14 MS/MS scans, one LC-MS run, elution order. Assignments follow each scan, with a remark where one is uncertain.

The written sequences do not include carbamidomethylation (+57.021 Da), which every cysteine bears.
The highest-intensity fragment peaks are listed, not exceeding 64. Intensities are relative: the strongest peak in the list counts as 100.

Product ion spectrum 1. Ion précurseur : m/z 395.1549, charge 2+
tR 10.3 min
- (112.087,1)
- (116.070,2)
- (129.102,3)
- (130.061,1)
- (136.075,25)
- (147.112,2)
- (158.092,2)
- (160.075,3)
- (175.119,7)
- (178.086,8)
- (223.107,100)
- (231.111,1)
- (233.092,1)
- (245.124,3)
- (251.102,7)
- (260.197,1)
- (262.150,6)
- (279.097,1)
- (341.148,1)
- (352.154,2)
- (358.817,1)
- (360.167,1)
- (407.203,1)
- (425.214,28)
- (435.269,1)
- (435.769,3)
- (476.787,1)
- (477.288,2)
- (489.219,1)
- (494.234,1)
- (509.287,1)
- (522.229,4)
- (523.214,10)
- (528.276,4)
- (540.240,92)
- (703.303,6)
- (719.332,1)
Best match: unidentified

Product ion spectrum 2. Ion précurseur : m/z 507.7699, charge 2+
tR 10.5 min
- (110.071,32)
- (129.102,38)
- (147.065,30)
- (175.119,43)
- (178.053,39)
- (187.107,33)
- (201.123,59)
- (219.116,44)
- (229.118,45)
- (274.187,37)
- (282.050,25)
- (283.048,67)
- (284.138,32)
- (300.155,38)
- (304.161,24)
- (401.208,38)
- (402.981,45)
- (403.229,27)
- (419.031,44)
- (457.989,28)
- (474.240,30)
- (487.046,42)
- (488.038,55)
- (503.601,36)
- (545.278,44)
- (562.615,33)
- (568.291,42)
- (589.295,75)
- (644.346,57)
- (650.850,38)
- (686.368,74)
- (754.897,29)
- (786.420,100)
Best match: VEAAVAANNR, 95%
Peak assignments:
- (110.071,32) [?]
- (129.102,38) [?]
- (147.065,30) [?]
- (175.119,43) [y1]
- (178.053,39) [?]
- (187.107,33) [?]
- (201.123,59) [a2]
- (219.116,44) [?]
- (229.118,45) [b2]
- (274.187,37) [?]
- (282.050,25) [?]
- (283.048,67) [?]
- (284.138,32) [?]
- (300.155,38) [b3]
- (304.161,24) [?]
- (401.208,38) [?]
- (402.981,45) [?]
- (403.229,27) [?]
- (419.031,44) [?]
- (457.989,28) [?]
- (474.240,30) [y4]
- (487.046,42) [?]
- (488.038,55) [?]
- (503.601,36) [?]
- (545.278,44) [y5]
- (562.615,33) [?]
- (568.291,42) [?]
- (589.295,75) [?]
- (644.346,57) [y6]
- (650.850,38) [?]
- (686.368,74) [?]
- (754.897,29) [?]
- (786.420,100) [y8]

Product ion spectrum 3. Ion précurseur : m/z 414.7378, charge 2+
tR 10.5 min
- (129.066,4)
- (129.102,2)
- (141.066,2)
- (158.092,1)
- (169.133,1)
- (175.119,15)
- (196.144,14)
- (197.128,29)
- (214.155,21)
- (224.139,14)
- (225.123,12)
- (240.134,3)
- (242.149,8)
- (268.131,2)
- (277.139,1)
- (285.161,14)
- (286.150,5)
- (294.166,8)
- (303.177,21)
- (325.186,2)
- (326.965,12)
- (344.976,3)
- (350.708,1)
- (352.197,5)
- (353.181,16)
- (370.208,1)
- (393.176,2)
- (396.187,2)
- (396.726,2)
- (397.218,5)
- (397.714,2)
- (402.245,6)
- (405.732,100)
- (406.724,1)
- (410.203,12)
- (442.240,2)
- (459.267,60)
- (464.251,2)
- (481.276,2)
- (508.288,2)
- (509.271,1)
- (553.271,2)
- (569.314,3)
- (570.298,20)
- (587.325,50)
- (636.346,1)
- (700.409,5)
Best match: QLQGVQR, 95%
Peak assignments:
- (129.066,4) [?]
- (129.102,2) [?]
- (141.066,2) [?]
- (158.092,1) [y1-NH3]
- (169.133,1) [?]
- (175.119,15) [y1]
- (196.144,14) [?]
- (197.128,29) [?]
- (214.155,21) [a2]
- (224.139,14) [b2-H2O]
- (225.123,12) [b2-NH3]
- (240.134,3) [?]
- (242.149,8) [b2]
- (268.131,2) [?]
- (277.139,1) [?]
- (285.161,14) [?]
- (286.150,5) [y2-NH3]
- (294.166,8) [y5++]
- (303.177,21) [y2]
- (325.186,2) [?]
- (326.965,12) [?]
- (344.976,3) [?]
- (350.708,1) [y6++]
- (352.197,5) [b3-H2O]
- (353.181,16) [b3-NH3]
- (370.208,1) [b3]
- (393.176,2) [?]
- (396.187,2) [?]
- (396.726,2) [?]
- (397.218,5) [?]
- (397.714,2) [?]
- (402.245,6) [y3]
- (405.732,100) [precursor-H2O++]
- (406.724,1) [?]
- (410.203,12) [b4-NH3]
- (442.240,2) [y4-NH3]
- (459.267,60) [y4]
- (464.251,2) [?]
- (481.276,2) [?]
- (508.288,2) [b5-H2O]
- (509.271,1) [b5-NH3]
- (553.271,2) [?]
- (569.314,3) [?]
- (570.298,20) [y5-NH3]
- (587.325,50) [y5]
- (636.346,1) [b6-H2O]
- (700.409,5) [y6]

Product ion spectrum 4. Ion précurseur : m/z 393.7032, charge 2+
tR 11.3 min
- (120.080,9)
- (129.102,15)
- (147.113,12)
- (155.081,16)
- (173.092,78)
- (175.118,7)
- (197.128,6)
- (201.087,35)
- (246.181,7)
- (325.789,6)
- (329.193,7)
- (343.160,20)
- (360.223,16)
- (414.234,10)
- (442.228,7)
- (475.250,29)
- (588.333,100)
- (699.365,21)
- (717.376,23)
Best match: (-17.03)-QSLDNVK, 95%
Peak assignments:
- (120.080,9) [?]
- (129.102,15) [y1-H2O]
- (147.113,12) [y1]
- (155.081,16) [?]
- (173.092,78) [?]
- (175.118,7) [?]
- (197.128,6) [?]
- (201.087,35) [?]
- (246.181,7) [y2]
- (325.789,6) [?]
- (329.193,7) [?]
- (343.160,20) [internal-LDN]
- (360.223,16) [y3]
- (414.234,10) [?]
- (442.228,7) [internal-LDNV]
- (475.250,29) [y4]
- (588.333,100) [y5]
- (699.365,21) [?]
- (717.376,23) [?]

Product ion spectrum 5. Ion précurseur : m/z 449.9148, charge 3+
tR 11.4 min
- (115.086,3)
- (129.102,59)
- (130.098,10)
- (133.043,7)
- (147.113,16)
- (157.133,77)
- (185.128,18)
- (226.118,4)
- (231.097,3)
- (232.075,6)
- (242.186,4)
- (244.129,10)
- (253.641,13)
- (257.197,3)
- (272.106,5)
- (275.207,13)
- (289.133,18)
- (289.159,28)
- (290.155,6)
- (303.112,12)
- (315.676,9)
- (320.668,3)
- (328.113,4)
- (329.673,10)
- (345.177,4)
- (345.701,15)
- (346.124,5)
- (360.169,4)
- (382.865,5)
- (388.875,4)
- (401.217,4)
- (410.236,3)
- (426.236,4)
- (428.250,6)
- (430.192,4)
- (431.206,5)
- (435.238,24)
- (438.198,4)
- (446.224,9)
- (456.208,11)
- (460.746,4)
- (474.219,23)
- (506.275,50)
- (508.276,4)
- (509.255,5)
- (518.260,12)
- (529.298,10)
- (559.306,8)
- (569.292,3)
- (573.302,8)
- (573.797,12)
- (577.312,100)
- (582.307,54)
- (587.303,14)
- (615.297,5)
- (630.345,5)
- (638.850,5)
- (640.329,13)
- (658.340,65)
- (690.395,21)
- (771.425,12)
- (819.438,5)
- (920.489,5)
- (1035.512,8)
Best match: ALQHAHIALAM(+15.99)R, 30%; alternatively AQLHAHIALAM(+15.99)R, 20%
Peak assignments for the first candidate:
- (115.086,3) [?]
- (129.102,59) [?]
- (130.098,10) [?]
- (133.043,7) [?]
- (147.113,16) [?]
- (157.133,77) [a2]
- (185.128,18) [b2]
- (226.118,4) [?]
- (231.097,3) [?]
- (232.075,6) [?]
- (242.186,4) [?]
- (244.129,10) [?]
- (253.641,13) [y4++]
- (257.197,3) [?]
- (272.106,5) [?]
- (275.207,13) [?]
- (289.133,18) [?]
- (289.159,28) [y5++]
- (290.155,6) [?]
- (303.112,12) [?]
- (315.676,9) [?]
- (320.668,3) [b6-H2O++]
- (328.113,4) [?]
- (329.673,10) [b6++]
- (345.177,4) [?]
- (345.701,15) [y6++]
- (346.124,5) [?]
- (360.169,4) [?]
- (382.865,5) [?]
- (388.875,4) [?]
- (401.217,4) [?]
- (410.236,3) [?]
- (426.236,4) [y11+++]
- (428.250,6) [?]
- (430.192,4) [?]
- (431.206,5) [?]
- (435.238,24) [?]
- (438.198,4) [?]
- (446.224,9) [?]
- (456.208,11) [?]
- (460.746,4) [?]
- (474.219,23) [internal-QHAH]
- (506.275,50) [y4]
- (508.276,4) [?]
- (509.255,5) [?]
- (518.260,12) [?]
- (529.298,10) [?]
- (559.306,8) [?]
- (569.292,3) [?]
- (573.302,8) [?]
- (573.797,12) [y10-NH3++]
- (577.312,100) [y5]
- (582.307,54) [y10++]
- (587.303,14) [?]
- (615.297,5) [?]
- (630.345,5) [a6]
- (638.850,5) [y11++]
- (640.329,13) [b6-H2O]
- (658.340,65) [b6]
- (690.395,21) [y6]
- (771.425,12) [b7]
- (819.438,5) [?]
- (920.489,5) [?]
- (1035.512,8) [?]

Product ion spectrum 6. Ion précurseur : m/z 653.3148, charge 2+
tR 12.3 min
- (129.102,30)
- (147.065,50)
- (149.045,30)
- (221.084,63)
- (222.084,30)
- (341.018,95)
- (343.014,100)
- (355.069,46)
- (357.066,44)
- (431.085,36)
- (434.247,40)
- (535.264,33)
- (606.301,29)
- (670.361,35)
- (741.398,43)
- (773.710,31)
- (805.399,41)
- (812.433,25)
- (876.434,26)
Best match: AGETAAAGAAVGGM(+15.99)R, 85%
Peak assignments:
- (129.102,30) [?]
- (147.065,50) [?]
- (149.045,30) [?]
- (221.084,63) [?]
- (222.084,30) [?]
- (341.018,95) [?]
- (343.014,100) [?]
- (355.069,46) [?]
- (357.066,44) [?]
- (431.085,36) [?]
- (434.247,40) [?]
- (535.264,33) [y5]
- (606.301,29) [y6]
- (670.361,35) [y8-CH4SO]
- (741.398,43) [y9-CH4SO]
- (773.710,31) [?]
- (805.399,41) [y9]
- (812.433,25) [y10-CH4SO]
- (876.434,26) [y10]

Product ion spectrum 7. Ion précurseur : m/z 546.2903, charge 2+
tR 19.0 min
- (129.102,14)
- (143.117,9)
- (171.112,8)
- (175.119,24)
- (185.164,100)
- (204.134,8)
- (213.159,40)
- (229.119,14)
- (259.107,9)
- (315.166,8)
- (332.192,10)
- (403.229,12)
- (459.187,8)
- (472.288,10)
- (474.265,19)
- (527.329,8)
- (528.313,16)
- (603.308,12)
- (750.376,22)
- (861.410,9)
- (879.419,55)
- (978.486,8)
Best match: LVEFDVGQGK, 98%
Peak assignments:
- (129.102,14) [y1-H2O]
- (143.117,9) [?]
- (171.112,8) [?]
- (175.119,24) [?]
- (185.164,100) [a2]
- (204.134,8) [y2]
- (213.159,40) [b2]
- (229.119,14) [internal-VE]
- (259.107,9) [?]
- (315.166,8) [y3-NH3]
- (332.192,10) [y3]
- (403.229,12) [?]
- (459.187,8) [?]
- (472.288,10) [?]
- (474.265,19) [?]
- (527.329,8) [?]
- (528.313,16) [?]
- (603.308,12) [y6]
- (750.376,22) [y7]
- (861.410,9) [y8-H2O]
- (879.419,55) [y8]
- (978.486,8) [y9]

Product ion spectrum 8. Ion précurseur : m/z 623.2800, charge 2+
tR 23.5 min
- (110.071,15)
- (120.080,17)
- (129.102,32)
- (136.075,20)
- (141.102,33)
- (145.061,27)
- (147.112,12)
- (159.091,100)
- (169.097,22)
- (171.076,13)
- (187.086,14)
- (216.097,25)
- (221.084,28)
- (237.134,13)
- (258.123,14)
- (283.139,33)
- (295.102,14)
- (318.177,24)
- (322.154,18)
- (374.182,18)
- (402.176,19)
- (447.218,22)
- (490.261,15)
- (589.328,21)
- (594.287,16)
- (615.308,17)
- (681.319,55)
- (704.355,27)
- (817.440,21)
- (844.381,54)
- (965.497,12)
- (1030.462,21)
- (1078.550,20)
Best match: unknown

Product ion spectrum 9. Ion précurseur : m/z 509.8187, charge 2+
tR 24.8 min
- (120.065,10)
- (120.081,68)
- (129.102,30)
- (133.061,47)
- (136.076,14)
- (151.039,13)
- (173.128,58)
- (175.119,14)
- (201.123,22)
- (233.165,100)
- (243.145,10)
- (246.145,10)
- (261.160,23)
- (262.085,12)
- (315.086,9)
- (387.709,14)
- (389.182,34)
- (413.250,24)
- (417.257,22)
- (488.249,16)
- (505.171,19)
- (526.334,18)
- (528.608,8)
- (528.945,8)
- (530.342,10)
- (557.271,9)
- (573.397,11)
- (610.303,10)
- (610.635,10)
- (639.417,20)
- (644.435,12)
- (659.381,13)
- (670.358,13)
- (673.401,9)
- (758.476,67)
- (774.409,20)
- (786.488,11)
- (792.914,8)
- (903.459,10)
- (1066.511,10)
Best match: no peptide assigned

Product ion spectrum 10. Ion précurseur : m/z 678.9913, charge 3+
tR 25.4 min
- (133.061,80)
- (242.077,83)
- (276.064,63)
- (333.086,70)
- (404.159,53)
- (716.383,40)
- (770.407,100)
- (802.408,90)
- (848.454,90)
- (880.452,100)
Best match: DCGVGDELLLDDGRVVM(+15.99)R, 90%
Peak assignments:
- (133.061,80) [?]
- (242.077,83) [?]
- (276.064,63) [b2]
- (333.086,70) [b3]
- (404.159,53) [?]
- (716.383,40) [y12++]
- (770.407,100) [y14-CH4SO++]
- (802.408,90) [y14++]
- (848.454,90) [y16-CH4SO++]
- (880.452,100) [y16++]

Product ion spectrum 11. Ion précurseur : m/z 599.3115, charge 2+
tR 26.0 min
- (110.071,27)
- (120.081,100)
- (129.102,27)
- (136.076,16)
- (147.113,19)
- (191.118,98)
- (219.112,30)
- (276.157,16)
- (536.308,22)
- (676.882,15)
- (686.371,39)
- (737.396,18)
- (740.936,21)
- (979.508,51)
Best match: AFGSAEVFLEK, 90%
Peak assignments:
- (110.071,27) [?]
- (120.081,100) [immonium F]
- (129.102,27) [y1-H2O]
- (136.076,16) [?]
- (147.113,19) [y1]
- (191.118,98) [a2]
- (219.112,30) [b2]
- (276.157,16) [y2]
- (536.308,22) [y4]
- (676.882,15) [?]
- (686.371,39) [?]
- (737.396,18) [?]
- (740.936,21) [?]
- (979.508,51) [y9]

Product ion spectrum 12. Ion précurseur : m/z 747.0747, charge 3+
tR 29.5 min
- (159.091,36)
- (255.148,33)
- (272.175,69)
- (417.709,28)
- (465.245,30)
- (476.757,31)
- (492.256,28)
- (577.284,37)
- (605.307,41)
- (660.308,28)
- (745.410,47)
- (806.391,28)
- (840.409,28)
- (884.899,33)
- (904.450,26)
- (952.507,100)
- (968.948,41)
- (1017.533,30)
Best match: RGDYLGATIQVIPHITDEIK, 60%
Peak assignments:
- (159.091,36) [?]
- (255.148,33) [?]
- (272.175,69) [?]
- (417.709,28) [b8++]
- (465.245,30) [b9-H2O++]
- (476.757,31) [y8++]
- (492.256,28) [?]
- (577.284,37) [?]
- (605.307,41) [b5]
- (660.308,28) [?]
- (745.410,47) [y13-NH3++]
- (806.391,28) [?]
- (840.409,28) [?]
- (884.899,33) [?]
- (904.450,26) [?]
- (952.507,100) [y8]
- (968.948,41) [?]
- (1017.533,30) [?]

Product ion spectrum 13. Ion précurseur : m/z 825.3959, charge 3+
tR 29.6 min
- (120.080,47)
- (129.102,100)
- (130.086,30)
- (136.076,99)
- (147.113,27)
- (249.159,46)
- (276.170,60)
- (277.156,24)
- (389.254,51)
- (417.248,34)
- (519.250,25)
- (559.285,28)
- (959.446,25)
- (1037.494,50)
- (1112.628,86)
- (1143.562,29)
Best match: not identified

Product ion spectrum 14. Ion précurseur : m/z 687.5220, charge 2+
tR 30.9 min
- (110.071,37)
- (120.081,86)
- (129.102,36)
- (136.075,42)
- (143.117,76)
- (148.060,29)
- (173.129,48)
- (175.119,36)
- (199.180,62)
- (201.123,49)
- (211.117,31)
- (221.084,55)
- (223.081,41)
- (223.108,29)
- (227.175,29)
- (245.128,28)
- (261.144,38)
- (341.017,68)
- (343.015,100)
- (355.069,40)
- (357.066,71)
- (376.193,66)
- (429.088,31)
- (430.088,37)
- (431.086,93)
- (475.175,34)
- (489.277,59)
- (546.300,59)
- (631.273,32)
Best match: not identified

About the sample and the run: Recorded for this sample: material: biological traces on historical clothing; extract: SDS-PAGE single band, trypsin digest. Digest: trypsin. Note that the instrument was Orbitrap Astral.